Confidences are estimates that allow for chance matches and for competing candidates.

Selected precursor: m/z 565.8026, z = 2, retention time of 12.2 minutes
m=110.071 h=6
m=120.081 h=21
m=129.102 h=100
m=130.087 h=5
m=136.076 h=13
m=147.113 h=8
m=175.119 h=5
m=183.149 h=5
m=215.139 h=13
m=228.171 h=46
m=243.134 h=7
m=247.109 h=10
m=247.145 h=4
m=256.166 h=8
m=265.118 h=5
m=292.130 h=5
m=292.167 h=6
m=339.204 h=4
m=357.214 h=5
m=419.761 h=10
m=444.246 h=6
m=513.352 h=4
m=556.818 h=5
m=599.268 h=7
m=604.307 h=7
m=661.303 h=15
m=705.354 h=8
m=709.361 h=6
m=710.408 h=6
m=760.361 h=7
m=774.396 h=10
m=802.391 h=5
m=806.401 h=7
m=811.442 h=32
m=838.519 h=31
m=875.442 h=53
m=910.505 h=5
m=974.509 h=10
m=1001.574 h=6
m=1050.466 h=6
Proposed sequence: (+57.02)-VVTIM(+15.99)QNPR
ID confidence: 80%
Could also be: other (20%)
Marked peaks:
m=110.071 h=6 ?
m=120.081 h=21 ?
m=129.102 h=100 a1+
m=130.087 h=5 ?
m=136.076 h=13 ?
m=147.113 h=8 ?
m=175.119 h=5 y1+
m=183.149 h=5 ?
m=215.139 h=13 internal TI
m=228.171 h=46 a2+
m=243.134 h=7 ?
m=247.109 h=10 ?
m=247.145 h=4 ?
m=256.166 h=8 b2+
m=265.118 h=5 ?
m=292.130 h=5 ?
m=292.167 h=6 ?
m=339.204 h=4 b3-H2O+
m=357.214 h=5 b3+
m=419.761 h=10 ?
m=444.246 h=6 ?
m=513.352 h=4 ?
m=556.818 h=5 ?
m=599.268 h=7 ?
m=604.307 h=7 ?
m=661.303 h=15 ?
m=705.354 h=8 ?
m=709.361 h=6 ?
m=710.408 h=6 ?
m=760.361 h=7 ?
m=774.396 h=10 y6+
m=802.391 h=5 ?
m=806.401 h=7 ?
m=811.442 h=32 y7-CH4SO+
m=838.519 h=31 ?
m=875.442 h=53 y7+
m=910.505 h=5 ?
m=974.509 h=10 y8+
m=1001.574 h=6 ?
m=1050.466 h=6 ?

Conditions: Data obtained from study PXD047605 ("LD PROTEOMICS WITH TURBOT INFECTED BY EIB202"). The analysed material came from Scophthalmus maximus. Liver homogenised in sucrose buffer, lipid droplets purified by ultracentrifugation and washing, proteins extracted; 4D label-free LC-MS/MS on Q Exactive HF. Experimental condition: material: liver lipid droplets; time: 48 hours post-injection; treatment: PBS injection (control). Peptides were produced with trypsin as the protease. Mass spectrometer: Q Exactive HF. Fragmentation method: HCD.